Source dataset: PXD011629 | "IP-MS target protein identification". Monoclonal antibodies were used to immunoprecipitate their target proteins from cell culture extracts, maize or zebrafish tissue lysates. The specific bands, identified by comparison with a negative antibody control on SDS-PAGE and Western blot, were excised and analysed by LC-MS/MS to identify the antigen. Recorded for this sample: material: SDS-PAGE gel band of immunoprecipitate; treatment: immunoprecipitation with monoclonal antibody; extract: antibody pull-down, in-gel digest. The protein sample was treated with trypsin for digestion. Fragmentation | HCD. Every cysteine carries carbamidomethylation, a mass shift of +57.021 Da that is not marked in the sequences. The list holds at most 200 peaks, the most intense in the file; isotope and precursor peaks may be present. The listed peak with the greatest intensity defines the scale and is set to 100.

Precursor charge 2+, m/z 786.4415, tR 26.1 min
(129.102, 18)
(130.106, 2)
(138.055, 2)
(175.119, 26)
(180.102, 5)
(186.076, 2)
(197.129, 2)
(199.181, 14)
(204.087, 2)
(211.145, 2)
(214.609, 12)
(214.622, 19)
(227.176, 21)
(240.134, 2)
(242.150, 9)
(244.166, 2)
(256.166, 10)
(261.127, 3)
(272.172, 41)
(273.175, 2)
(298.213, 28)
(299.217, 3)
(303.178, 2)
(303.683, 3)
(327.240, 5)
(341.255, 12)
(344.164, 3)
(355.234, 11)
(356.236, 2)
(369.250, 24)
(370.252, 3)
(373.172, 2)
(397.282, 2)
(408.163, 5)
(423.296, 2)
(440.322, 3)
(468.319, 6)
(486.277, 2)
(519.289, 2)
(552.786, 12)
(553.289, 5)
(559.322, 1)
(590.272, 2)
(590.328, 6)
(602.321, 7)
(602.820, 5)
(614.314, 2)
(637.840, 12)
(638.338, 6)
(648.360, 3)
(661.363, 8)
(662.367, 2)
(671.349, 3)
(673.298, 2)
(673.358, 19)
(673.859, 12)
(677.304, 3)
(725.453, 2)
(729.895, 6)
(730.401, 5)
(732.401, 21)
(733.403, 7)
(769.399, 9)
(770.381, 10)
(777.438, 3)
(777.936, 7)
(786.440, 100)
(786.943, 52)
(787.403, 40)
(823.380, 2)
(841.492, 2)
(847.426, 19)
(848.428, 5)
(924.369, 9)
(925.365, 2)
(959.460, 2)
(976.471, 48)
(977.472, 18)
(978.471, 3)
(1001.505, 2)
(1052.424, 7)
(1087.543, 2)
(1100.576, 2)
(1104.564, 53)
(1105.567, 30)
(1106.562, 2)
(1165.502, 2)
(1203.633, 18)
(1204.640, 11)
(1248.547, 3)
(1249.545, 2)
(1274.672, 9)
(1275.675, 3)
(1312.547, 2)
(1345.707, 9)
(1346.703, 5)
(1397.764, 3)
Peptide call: LLAAVKEDAAATKDR
Est. probability: 0.99
Elemental formula: C67H118N20O23; Mass error: +0.4 ppm; Explained intensity: 74%; Bonds covered: 12 of 14; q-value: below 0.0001; Taxon: Homo sapiens
Assigned peaks: precursor++ at 786.440; y10 at 1104.564; precursor++ isotope at 786.943; y9 at 976.471; y10 isotope at 1105.567; b3 at 298.213; y1 at 175.119; b4 at 369.250; b2 at 227.176; y7 at 732.401; y8 at 847.426; y13++ at 673.358; y11 at 1203.633; y9 isotope at 977.472; a2 at 199.181; y10++ at 552.786; y13++ isotope at 673.859; y12++ at 637.840; a4 at 341.255; internal LAAV at 355.234; y11 isotope at 1204.640; internal LAA at 256.166; y12 at 1274.672; y13 at 1345.707; internal AAV at 242.150; y6 at 661.363; y11++ at 602.321; precursor-NH3++ at 777.936; y7 isotope at 733.403; y5 at 590.328; b5 at 468.319; y12++ isotope at 638.338; y14++ at 729.895; y13 isotope at 1346.703; y8 isotope at 848.428; y10++ isotope at 553.289; y14++ isotope at 730.401; y11++ isotope at 602.820; y9 2nd isotope at 978.471; a5 at 440.322; b14 at 1397.764; y12 isotope at 1275.675; b4 isotope at 370.252; precursor-H2O++ at 777.438; b3 isotope at 299.217; y10 2nd isotope at 1106.562; b7 at 725.453; y4 at 519.289; y10-NH3 at 1087.543; internal LAAV isotope at 356.236; internal KED at 373.172; y6 isotope at 662.367